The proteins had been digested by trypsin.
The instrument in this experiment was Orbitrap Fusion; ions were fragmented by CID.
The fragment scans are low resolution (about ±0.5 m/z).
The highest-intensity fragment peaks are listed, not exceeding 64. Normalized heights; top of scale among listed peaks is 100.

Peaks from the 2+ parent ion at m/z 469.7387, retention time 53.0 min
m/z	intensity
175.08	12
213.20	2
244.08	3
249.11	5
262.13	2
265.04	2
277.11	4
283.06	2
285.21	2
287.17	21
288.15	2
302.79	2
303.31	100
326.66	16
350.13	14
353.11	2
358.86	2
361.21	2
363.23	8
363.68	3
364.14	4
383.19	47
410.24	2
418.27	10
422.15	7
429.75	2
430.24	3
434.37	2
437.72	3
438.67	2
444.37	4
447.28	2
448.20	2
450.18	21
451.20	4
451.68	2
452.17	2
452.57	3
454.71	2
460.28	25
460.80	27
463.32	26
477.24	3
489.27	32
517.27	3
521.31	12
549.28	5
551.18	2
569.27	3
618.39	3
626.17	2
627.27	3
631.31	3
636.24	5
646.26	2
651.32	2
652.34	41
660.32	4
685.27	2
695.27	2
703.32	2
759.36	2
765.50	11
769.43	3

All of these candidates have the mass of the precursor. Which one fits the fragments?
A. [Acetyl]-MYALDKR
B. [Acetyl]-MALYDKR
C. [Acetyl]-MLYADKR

Selected: C, [Acetyl]-MLYADKR.

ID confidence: 0.99
Matched peaks: [(175.08, "y1"), (303.31, "y2"), (418.27, "y3"), (489.27, "y4"), (652.34, "y5"), (326.66, "y5(2+)"), (765.50, "y6"), (383.19, "y6(2+)"), (287.17, "b2"), (450.18, "b3"), (521.31, "b4"), (636.24, "b5"), (285.21, "y2-H2O"), (422.15, "a3"), (460.80, "p-H2O(2+)"), (451.20, "b3 13C")]